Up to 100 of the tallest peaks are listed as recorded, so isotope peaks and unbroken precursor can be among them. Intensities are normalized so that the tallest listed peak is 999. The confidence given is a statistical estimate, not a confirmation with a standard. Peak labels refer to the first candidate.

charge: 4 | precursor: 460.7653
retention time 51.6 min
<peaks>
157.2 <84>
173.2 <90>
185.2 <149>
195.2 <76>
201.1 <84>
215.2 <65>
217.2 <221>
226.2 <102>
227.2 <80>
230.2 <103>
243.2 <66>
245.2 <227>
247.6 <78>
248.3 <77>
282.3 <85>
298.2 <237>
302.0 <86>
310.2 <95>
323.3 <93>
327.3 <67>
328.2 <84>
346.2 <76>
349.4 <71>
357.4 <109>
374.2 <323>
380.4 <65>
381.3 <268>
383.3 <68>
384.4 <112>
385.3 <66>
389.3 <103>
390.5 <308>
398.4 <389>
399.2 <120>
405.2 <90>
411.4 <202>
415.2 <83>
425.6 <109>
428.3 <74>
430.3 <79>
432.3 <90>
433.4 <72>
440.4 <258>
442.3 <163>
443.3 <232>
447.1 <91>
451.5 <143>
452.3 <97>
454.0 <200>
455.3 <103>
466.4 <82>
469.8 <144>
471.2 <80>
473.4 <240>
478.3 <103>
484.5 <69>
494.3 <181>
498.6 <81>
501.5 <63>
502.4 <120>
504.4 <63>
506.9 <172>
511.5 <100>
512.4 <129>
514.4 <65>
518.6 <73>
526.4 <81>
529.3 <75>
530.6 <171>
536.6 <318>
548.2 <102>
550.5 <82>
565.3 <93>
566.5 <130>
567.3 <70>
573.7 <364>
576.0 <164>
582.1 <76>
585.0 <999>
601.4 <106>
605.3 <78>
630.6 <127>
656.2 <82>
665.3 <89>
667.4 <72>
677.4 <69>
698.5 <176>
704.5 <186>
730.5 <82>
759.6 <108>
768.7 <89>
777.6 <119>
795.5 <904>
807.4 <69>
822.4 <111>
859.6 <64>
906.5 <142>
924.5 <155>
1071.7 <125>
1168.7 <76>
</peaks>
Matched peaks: y2 +TK (248.3) | y4 +PK (473.4) | y5 +K (601.4) | y6 +P (698.5) | y7 +P (795.5) | y7^2+ (398.4) | y8 +E (924.5) | y9 +F (1071.7) | y9^2+ (536.6) | y10 +P (1168.7) | y10^2+ (585.0) | y10^3+ (390.5) | y11^2+ +C(cam) (665.3) | b2 +IA (185.2) | b3 +I (298.2) | b4 +L (411.4) | b5 +T (512.4) | y2-H2O (230.2) | y4-H2O (455.3) | b9-H2O^2+ (514.4) | a2 (157.2) | a4 (383.3)
Ranking: {"IAILTC(cam)PFEPPKPKTK": "99%"}
Chemical formula: C86H142N20O22S | Theoretical neutral mass: 1839.0328 Da | Precursor error: -0.4 ppm | Explained intensity: 37% | From protein: T-complex protein 1 subunit epsilon (CCT5, A0A6J0V848) | Neutral mass: 1839.032 Da | Stretches of unproven order: I1-A2, P13-K14, T15-K16

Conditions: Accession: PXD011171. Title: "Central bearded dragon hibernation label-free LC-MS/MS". organism=Pogona vitticeps. The peptides result from digestion with trypsin. The measurements were made on Orbitrap Fusion Lumos. Fragment m/z values are accurate only to about 0.5.